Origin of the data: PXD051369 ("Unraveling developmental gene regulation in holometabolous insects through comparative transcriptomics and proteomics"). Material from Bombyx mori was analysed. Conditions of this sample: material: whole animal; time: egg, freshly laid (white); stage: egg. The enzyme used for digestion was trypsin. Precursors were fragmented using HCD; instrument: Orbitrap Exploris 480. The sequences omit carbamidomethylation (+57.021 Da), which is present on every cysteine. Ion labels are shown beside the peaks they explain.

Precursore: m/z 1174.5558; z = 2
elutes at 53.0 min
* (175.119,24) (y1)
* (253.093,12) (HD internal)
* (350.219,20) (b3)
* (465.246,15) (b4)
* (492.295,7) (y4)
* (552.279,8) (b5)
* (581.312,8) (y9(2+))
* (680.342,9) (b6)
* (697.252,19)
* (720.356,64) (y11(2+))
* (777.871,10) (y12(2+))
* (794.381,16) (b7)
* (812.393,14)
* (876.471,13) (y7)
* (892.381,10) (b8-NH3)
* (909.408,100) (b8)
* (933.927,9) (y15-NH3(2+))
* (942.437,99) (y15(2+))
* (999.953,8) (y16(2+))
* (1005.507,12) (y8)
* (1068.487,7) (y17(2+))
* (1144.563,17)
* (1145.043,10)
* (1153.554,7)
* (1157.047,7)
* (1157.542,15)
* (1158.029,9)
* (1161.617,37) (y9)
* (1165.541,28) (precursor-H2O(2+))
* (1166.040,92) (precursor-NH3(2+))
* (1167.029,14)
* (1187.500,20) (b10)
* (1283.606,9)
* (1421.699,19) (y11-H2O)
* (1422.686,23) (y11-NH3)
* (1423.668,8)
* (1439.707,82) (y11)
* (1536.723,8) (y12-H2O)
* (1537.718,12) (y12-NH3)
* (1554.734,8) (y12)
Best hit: VIHDSQNN[Deamidated]YDREQQQGLFR
Match confidence: near certain, 99%
Modified residues: deamidation on N8
Chemical formula: C99H150N32O35
Bonds covered: 12 of 18
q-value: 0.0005
Source protein: Vitellogenin (VG, Q27309)
Position in protein: 156-174
Organism: Bombyx mori
Precursor neutral mass: 2347.097 Da
Stretches of unproven order: V1-I2, Y9-D10, G16-F18